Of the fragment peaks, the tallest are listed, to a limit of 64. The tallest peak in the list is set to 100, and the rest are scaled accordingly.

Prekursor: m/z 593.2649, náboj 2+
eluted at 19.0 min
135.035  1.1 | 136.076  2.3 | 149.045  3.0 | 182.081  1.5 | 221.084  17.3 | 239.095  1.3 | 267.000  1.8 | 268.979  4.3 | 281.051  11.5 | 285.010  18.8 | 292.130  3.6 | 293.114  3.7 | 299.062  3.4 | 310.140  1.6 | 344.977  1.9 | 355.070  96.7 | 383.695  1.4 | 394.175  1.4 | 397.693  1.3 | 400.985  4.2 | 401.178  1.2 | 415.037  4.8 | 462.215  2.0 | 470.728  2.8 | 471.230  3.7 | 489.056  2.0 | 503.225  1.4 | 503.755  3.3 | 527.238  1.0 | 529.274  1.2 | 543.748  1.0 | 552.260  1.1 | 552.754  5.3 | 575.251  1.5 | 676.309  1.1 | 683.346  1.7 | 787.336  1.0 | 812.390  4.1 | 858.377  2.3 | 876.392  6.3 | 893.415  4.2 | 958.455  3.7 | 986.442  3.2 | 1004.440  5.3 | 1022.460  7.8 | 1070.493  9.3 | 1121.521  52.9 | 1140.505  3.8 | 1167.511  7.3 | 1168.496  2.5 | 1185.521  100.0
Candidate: DERKM[Oxidation]AEQY
Assignment confidence: probable, 90%
Lower-ranked matches: n/a
Modifications: oxidation on M5 | Calculated mass: 1184.5132 Da | Share of listed intensity explained: 36% | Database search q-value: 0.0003 | Species: Homo sapiens | Measured neutral mass: 1184.515 Da | Residues whose order the peaks leave open: A6-E7
Labelled peaks:
135.035  1.1 unassigned | 136.076  2.3 imm. Y | 149.045  3.0 unassigned | 182.081  1.5 y1 | 221.084  17.3 unassigned | 239.095  1.3 unassigned | 267.000  1.8 unassigned | 268.979  4.3 unassigned | 281.051  11.5 unassigned | 285.010  18.8 unassigned | 292.130  3.6 y2-18 | 293.114  3.7 y2-17 | 299.062  3.4 unassigned | 310.140  1.6 y2 | 344.977  1.9 unassigned | 355.070  96.7 unassigned | 383.695  1.4 unassigned | 394.175  1.4 unassigned | 397.693  1.3 unassigned | 400.985  4.2 unassigned | 401.178  1.2 b3 | 415.037  4.8 unassigned | 462.215  2.0 unassigned | 470.728  2.8 unassigned | 471.230  3.7 y7^2+ | 489.056  2.0 unassigned | 503.225  1.4 unassigned | 503.755  3.3 unassigned | 527.238  1.0 y8-17^2+ | 529.274  1.2 b4 | 543.748  1.0 unassigned | 552.260  1.1 unassigned | 552.754  5.3 unassigned | 575.251  1.5 unassigned | 676.309  1.1 b5 | 683.346  1.7 b6-64 | 787.336  1.0 unassigned | 812.390  4.1 b7-64 | 858.377  2.3 b7-18 | 876.392  6.3 b7 | 893.415  4.2 unassigned | 958.455  3.7 unassigned | 986.442  3.2 b8-18 | 1004.440  5.3 b8 | 1022.460  7.8 unassigned | 1070.493  9.3 y8 | 1121.521  52.9 unassigned | 1140.505  3.8 unassigned | 1167.511  7.3 unassigned | 1168.496  2.5 unassigned | 1185.521  100.0 precursor

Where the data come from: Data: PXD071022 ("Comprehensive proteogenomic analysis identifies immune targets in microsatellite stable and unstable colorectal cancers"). The sample was sourced from Homo sapiens. The sample: material: primary tumor tissue (large intestine); clinical group: colorectal adenocarcinoma; extract: HLA class I peptides (W6/32 immunoprecipitation). These are peptides measured without any protease digest. Acquisition instrument: Orbitrap Ascend.